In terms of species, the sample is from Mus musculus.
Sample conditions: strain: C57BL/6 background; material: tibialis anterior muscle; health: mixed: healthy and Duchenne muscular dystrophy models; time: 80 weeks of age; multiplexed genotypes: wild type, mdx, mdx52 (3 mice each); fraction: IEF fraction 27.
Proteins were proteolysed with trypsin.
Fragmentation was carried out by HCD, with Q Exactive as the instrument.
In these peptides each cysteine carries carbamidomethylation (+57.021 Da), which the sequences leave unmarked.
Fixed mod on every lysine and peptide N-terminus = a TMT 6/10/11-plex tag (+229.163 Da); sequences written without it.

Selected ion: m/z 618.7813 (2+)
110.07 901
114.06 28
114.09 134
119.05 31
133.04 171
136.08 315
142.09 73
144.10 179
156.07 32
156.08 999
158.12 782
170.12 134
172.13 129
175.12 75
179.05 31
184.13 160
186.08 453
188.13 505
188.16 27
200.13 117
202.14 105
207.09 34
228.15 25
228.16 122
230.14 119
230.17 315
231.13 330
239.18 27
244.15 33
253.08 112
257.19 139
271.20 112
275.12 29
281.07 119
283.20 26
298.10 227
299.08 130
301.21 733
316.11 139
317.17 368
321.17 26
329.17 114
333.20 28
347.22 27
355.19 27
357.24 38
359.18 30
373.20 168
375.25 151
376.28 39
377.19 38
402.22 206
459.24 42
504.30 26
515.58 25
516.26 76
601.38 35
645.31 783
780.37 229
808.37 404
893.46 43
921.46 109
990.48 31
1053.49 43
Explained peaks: 156.08 y1 | 110.07 immonium H | 645.31 b5 | 808.37 b6 | 136.08 immonium Y | 230.17 whole tag | 780.37 a6 | 298.10 y2-H2O | 402.22 b2 | 133.04 immonium C(cam) | 316.11 y2 | 921.46 b7 | 516.26 b4 | 893.46 a7 | 459.24 b3
First choice: GDGGEYLCH (firm, 99%)
Molecular formula: C49[13C]4H78N13[15N]O18S
Error: +3.0 ppm
Intensity explained: 44%
Cleavage: one end was not made by the enzyme
Residues whose order the peaks leave open: G1-D2